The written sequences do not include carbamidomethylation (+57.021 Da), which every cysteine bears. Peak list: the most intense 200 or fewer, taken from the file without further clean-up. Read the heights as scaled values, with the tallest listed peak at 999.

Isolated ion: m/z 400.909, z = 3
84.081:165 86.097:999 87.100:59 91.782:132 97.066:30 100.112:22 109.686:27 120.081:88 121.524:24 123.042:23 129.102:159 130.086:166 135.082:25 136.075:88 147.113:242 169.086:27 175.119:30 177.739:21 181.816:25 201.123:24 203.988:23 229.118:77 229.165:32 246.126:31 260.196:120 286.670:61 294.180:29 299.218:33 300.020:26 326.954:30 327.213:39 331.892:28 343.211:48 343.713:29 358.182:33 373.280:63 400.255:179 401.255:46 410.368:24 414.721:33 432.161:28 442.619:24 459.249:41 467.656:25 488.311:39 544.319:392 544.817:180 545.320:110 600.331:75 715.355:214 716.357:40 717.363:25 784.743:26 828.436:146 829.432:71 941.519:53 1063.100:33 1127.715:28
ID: LGRICLDILK
Estimated confidence: 0.99
Formula: C53H97N15O14S
Monoisotopic mass: 1199.7060 Da
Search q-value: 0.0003
From protein: Ubiquitin-conjugating enzyme E2 N (Ube2n, P61089)
Position in protein: 83-92
Species: Mus musculus
Annotation:
* 86.10 = immonium L/I
* 544.32 = y9 2+
* 147.11 = y1
* 544.82 = y9 2+ isotope
* 130.09 = y1-NH3
* 84.08 = immonium K-NH3
* 129.10 = y1-H2O
* 828.44 = b7
* 260.20 = y2
* 545.32 = y9 2+ 2nd isotope
* 229.12 = LD internal
* 600.33 = b5
* 829.43 = b7 isotope
* 373.28 = y3
* 87.10 = immonium L/I isotope
* 941.52 = b8
* 327.21 = b3
* 488.31 = y4
* 299.22 = a3
* 414.72 = b7 2+
* 201.12 = LD-CO internal

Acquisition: The sample under study is from Mus musculus. Conditions of this sample: material: retina; genotype: wild type; health: healthy; time: postnatal day 38; setting: dark rearing to postnatal day 28, then cyclic light rearing for 9 days; sex: female. The enzyme used for digestion was trypsin. Mass spectrometer: Q Exactive. Fragmentation method: HCD.